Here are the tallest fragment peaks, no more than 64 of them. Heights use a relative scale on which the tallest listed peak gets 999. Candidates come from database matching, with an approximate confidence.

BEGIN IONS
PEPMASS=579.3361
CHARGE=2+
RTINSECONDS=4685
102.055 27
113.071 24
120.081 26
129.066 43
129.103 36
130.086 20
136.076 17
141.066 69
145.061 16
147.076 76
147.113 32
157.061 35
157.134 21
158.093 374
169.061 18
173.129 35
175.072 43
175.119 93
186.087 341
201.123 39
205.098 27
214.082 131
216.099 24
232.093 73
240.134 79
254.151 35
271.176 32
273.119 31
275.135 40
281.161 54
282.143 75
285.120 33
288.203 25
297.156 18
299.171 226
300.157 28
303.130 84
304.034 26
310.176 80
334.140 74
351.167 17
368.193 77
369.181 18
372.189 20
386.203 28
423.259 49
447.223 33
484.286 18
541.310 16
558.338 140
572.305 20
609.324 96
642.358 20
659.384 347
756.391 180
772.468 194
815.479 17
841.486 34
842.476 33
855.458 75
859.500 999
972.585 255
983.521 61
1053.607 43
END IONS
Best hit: NAISITGNVLR
Confidence in the match: 99%
Theoretical neutral mass: 1156.6564 Da | Precursor error: +1.1 ppm | Residues the ladder does not order: N1-A2, G7-V9
Identified fragments:
158.093	a2+
169.061	b2-NH3+
173.129	int(IS-CO)
175.119	y1+
186.087	b2+
201.123	int(IS)
271.176	a3+
273.119	int(TGN)
281.161	b3-H2O+
282.143	b3-NH3+
288.203	y2+
299.171	b3+
368.193	b4-H2O+
369.181	b4-NH3+
372.189	int(TGNV)
386.203	b4+
484.286	y4-NH3+
541.310	y5-NH3+
558.338	y5+
642.358	y6-NH3+
659.384	y6+
772.468	y7+
841.486	y8-H2O+
842.476	y8-NH3+
859.500	y8+
972.585	y9+
Apparently also in the isolation window: SSGAVFGELYK (2+), giving y1+ 147.113, b2+ 175.072, b3+ 232.093, b4+ 303.130, y2+ 310.176, y3+ 423.259, y5+ 609.324, y6+ 756.391, y7+ 855.458, y9+ 983.521

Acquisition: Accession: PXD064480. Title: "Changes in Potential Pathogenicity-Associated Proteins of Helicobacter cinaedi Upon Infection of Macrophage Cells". Derived from Helicobacter cinaedi CCUG 18818 = ATCC BAA-847. Sample details: strain: ATCC BAA-847. The digestion used trypsin. Spectra were acquired on Q Exactive HF.